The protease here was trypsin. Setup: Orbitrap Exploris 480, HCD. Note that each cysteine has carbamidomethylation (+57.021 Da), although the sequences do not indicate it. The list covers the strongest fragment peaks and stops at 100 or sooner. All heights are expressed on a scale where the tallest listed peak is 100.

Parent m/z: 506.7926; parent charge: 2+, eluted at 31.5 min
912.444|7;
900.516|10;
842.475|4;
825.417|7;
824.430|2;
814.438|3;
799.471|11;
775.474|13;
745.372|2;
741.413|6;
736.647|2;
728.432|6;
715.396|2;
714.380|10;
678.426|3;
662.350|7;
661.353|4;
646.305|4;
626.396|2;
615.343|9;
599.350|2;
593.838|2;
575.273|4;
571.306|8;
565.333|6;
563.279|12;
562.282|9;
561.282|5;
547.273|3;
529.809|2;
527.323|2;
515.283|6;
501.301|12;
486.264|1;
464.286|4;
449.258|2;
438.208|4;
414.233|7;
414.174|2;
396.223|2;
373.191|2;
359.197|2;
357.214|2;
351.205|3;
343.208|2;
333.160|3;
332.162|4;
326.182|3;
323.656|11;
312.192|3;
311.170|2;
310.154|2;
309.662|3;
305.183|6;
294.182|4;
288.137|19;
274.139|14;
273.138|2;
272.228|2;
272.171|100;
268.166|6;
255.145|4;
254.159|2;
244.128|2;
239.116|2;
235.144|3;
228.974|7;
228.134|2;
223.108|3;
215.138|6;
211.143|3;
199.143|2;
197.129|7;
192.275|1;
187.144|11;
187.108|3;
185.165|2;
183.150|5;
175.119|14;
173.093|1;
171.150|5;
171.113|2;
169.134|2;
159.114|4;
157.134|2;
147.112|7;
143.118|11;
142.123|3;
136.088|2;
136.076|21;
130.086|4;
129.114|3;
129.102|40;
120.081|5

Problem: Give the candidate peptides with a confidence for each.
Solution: GIKDLVDPR [0.99]

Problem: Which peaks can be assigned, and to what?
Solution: 272.171 is y2 | 175.119 is y1 | 143.118 is a2 | 714.380 is y6 | 414.233 is b4 | 741.413 is b7 | 305.183 is b6-17^2+ | 255.145 is y2-17 | 842.475 is y7 | 129.114 is imm(R) | 599.350 is y5 | 171.113 is b2 | 626.396 is b6 | 357.214 is IKD internal | 527.323 is b5 | 396.223 is b4-18 | 486.264 is y4
Likely also present: THAQHAVPITLGFK, charge 3, m/z 507.28; its peaks: 147.112 is y1 | 239.116 is b2 | 294.182 is y2 | 310.154 is b3 | 351.205 is y3 | 438.208 is b4 | 464.286 is y4 | 565.333 is y5 | 575.273 is b5 | 646.305 is b6 | 745.372 is b7 | 775.474 is y7